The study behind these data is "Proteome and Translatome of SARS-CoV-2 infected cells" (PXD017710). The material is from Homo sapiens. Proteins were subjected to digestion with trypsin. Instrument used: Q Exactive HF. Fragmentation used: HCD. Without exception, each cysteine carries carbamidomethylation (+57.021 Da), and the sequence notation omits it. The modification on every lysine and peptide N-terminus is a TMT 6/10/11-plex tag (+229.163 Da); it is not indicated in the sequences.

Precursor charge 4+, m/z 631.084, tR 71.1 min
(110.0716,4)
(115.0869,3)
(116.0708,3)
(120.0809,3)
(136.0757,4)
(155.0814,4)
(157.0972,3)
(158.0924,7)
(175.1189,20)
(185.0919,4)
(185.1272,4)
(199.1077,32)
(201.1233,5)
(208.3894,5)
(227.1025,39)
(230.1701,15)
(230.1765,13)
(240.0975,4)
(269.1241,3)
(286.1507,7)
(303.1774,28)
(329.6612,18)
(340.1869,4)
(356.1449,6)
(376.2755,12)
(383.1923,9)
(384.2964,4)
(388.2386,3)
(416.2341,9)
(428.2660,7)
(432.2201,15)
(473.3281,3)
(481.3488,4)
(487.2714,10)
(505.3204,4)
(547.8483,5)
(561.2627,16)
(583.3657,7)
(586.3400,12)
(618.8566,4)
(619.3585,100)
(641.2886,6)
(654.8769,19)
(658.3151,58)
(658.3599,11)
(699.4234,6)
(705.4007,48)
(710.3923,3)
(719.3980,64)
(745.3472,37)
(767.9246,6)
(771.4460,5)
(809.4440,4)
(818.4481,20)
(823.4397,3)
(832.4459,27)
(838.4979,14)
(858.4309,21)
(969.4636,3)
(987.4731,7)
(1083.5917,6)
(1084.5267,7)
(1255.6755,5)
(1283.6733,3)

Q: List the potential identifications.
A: GEAVLRPGLDAEPELSPEEQR, probability 0.99

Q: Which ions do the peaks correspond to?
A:
619.3585 → b10²⁺
719.3980 → b12²⁺
658.3151 → y5
227.1025 → internal EP
745.3472 → y6
199.1077 → internal EP-CO
303.1774 → y2
832.4459 → b14²⁺
858.4309 → y7
175.1189 → y1
654.8769 → b11²⁺
329.6612 → y5²⁺
561.2627 → y4
230.1701 → whole tag
432.2201 → y3
838.4979 → b6-NH3
586.3400 → b4
487.2714 → b3
416.2341 → b2
383.1923 → internal PGLD
1084.5267 → y9
158.0924 → y1-NH3
428.2660 → b6²⁺
286.1507 → y2-NH3
987.4731 → y8
641.2886 → y5-NH3
356.1449 → internal EPE
699.4234 → b5
767.9246 → b13²⁺
201.1233 → internal LS
340.1869 → internal PEL
185.0919 → internal SP
155.0814 → internal PG
157.0972 → internal SP-CO
969.4636 → y8-H2O
388.2386 → a2
823.4397 → b14-H2O²⁺
710.3923 → b12-H2O²⁺

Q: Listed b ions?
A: b2, b3, b4, b5, b6, b10, b11, b12, b13 and b14.

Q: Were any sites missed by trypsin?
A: None.

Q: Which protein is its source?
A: Protein cholesin (CHLSN, Q9BRJ6), residues 44 to 64.

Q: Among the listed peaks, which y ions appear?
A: y1, y2, y3, y4, y5, y6, y7, y8 and y9.